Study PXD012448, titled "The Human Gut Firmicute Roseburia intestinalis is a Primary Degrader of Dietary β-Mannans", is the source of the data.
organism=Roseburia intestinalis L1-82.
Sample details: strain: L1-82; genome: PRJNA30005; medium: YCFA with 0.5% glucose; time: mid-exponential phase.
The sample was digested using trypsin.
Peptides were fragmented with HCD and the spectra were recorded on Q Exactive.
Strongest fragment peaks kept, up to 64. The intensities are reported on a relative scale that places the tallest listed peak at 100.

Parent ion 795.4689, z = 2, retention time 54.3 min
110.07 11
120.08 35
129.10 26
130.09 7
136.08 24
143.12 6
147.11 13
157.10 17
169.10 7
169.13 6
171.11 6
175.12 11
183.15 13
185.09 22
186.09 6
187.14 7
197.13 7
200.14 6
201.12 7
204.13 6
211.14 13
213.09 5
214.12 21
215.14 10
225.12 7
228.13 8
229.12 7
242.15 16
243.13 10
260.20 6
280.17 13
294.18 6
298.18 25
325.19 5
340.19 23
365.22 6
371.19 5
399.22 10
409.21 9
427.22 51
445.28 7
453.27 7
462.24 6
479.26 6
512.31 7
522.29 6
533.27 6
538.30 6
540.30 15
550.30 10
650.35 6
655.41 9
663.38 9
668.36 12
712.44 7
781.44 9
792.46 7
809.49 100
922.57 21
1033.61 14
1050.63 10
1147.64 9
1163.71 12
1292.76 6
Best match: SPLEIQLPGPLNALK (prob. 0.99)
PTMs: none
Molecular formula: C73H124N18O21
Mass error: +2.8 ppm
Intensity explained: 74%
Species: Roseburia intestinalis
Explained peaks: y(1) = 147.11, y(2) = 260.20, y(4) = 445.28, y(6) = 655.41, y(7) = 712.44, y(8) = 809.49, y(9) = 922.57, y(10) = 1050.63, y(11) = 1163.71, y(12) = 1292.76, b(2) = 185.09, b(3) = 298.18, b(4) = 427.22, b(5) = 540.30, b(6) = 668.36, b(7) = 781.44, y(1)-18 = 129.10, y(1)-17 = 130.09, y(8)-17 = 792.46, y(9)-17^2 = 453.27, y(10)-17 = 1033.61, b(3)-18 = 280.17, b(4)-18 = 409.21, b(5)-18 = 522.29, b(6)-18 = 650.35, a(2) = 157.10, a(4) = 399.22, a(5) = 512.31, int. PL-28 = 183.15, int. NA = 186.09, int. LN-28 = 200.14, int. PL = 211.14, int. LE-28 = 215.14, int. LE-18 = 225.12, int. LN = 228.13, int. IQ = 242.15, int. LE = 243.13, int. PLN = 325.19, int. PLE = 340.19, int. LPGP = 365.22, int. EIQ = 371.19, int. PGPLN = 479.26, int. PGPLNA = 550.30